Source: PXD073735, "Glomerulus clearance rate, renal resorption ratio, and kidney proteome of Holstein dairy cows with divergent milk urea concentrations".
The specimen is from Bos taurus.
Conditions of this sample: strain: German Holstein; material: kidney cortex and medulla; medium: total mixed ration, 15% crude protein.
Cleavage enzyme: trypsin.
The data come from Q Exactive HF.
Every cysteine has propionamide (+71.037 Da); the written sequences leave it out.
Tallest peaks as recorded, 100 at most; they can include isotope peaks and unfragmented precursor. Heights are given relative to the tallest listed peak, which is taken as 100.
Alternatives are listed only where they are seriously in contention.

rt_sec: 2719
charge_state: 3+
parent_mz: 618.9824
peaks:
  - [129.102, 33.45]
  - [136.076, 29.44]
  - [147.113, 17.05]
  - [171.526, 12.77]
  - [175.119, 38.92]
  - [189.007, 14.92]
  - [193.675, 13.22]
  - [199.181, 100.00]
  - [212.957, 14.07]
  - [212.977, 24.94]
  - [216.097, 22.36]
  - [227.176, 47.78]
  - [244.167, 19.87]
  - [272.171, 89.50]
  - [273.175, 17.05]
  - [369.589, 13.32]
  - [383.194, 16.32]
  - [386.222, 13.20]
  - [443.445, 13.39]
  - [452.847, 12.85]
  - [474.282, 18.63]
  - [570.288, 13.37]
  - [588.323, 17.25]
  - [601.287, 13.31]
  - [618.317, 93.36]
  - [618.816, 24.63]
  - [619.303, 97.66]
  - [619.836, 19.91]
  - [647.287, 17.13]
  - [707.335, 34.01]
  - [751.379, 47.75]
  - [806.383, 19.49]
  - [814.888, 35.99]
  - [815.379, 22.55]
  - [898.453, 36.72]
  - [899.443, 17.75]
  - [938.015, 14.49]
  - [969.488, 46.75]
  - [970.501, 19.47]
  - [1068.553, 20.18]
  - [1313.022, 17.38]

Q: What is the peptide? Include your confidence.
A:
1) LITNSEEVAFYNGNKR | 99%

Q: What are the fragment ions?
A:
y1 +R	175.119
y4 +GNK	474.282
y5 +N	588.323
y6 +Y	751.379
y7 +F	898.453
y8 +A	969.488
y9 +V	1068.553
y12^2 +SEE	707.335
y14^2 +TN	814.888
b2 +LI	227.176
y14-NH3^2	806.383
a2	199.181
internal TN	216.097
imm Y	136.076

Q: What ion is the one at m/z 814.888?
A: The peak at m/z 814.888 belongs to y14^2, i.e. the last 14 residues (TNSEEVAFYNGNKR), charge 2+.

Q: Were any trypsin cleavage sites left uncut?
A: Total missed: 1 (after K15).

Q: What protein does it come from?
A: ATP binding cassette subfamily D member 3 (ABCD3, A0A3Q1LG95), residues 272 to 287.

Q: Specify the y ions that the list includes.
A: y1, y4, y5, y6, y7, y8, y9, y12 and y14.